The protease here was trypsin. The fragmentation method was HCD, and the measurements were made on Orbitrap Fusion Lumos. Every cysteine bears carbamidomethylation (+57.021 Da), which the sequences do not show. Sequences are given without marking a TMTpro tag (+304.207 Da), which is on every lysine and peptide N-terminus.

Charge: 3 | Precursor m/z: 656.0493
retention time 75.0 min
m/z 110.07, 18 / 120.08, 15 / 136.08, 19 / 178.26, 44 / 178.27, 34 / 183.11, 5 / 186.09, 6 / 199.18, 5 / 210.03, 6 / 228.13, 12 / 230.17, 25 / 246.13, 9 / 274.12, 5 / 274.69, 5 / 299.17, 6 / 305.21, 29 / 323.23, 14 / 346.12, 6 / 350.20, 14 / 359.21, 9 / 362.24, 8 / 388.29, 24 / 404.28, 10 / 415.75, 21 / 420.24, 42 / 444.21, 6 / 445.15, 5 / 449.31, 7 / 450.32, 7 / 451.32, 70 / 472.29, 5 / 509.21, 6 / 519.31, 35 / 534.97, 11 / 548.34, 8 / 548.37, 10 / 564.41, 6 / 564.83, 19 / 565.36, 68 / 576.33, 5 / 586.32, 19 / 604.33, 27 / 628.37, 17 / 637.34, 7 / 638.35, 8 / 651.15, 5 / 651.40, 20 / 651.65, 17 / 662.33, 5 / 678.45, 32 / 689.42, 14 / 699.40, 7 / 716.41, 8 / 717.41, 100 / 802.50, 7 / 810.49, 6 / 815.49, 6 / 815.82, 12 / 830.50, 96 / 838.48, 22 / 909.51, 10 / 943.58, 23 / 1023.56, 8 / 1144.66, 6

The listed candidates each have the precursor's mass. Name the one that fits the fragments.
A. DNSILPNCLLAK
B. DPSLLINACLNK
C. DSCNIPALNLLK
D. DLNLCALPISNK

DPSLLINACLNK, labeled B.

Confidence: confident
What each peak is:
- internal NA, 186.09
- internal IN, 228.13
- internal CL-CO, 246.13
- internal CL, 274.12
- internal INA, 299.17
- tag ion, 305.21
- internal NAC, 346.12
- b1, 420.24
- y1, 451.32
- y2-NH3, 548.34
- y2, 565.36
- a3, 576.33
- b3-H2O, 586.32
- b3, 604.33
- y3, 678.45
- a4, 689.42
- b4-H2O, 699.40
- b4, 717.41
- a5, 802.50
- b5, 830.50
- y4, 838.48
- y5, 909.51
- b6, 943.58
- y6, 1023.56